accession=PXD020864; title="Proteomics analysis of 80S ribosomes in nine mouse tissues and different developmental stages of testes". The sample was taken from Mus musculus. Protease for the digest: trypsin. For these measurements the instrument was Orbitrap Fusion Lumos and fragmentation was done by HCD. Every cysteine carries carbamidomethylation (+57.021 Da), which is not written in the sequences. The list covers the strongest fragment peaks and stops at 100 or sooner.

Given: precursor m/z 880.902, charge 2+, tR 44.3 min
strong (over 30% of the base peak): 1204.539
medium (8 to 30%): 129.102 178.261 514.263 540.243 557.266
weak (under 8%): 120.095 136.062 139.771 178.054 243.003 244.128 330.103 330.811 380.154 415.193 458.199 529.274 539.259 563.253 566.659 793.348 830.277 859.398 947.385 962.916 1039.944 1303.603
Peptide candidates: {"[Carbamyl]-GNDKVPGAWTEACGQK": 0.35}
Neutral mass: 1759.789 Da
Peak identities: 129.102 y_1-H2O, 244.128 int DK, 330.103 b_3, 458.199 b_4, 529.274 a_5, 539.259 b_5-H2O, 540.243 b_5-NH3, 557.266 b_5, 563.253 y_5, 793.348 y_7, 1204.539 y_11, 1303.603 y_12